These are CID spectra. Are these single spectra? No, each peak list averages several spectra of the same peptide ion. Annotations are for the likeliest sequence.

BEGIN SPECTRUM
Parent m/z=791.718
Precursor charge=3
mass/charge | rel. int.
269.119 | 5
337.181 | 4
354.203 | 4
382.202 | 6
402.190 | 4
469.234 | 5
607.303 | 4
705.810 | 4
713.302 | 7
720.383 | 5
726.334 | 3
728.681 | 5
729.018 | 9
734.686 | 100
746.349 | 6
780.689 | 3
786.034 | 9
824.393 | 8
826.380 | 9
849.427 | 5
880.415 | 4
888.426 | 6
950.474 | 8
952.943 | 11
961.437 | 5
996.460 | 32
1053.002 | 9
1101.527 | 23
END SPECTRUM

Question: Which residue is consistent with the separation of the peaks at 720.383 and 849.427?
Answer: Gap of 129.044 observed, consistent with residue mass 129.043 for glutamate (E).

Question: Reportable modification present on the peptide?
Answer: No, nothing to report.

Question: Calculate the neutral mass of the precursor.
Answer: Result 2372.132 Da; calc: (m/z − 1.00728) × 3.

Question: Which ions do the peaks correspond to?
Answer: 607.30 [y5+], 720.38 [y6+], 849.43 [y7+], 950.47 [y8+], 746.35 [y12++], 824.39 [y14++], 888.43 [y15++], 952.94 [y16++], 996.46 [y17++], 1053.00 [y18++], 1101.53 [y19++], 734.69 [y19+++], 269.12 [b3+], 382.20 [b4+], 469.23 [b5+], 726.33 [b7+], 354.20 [a4+], 786.03 [parent-NH3+++]

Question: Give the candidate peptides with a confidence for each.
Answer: GNPLSEQGVHEFQTEIEMLSK [confident, 99%]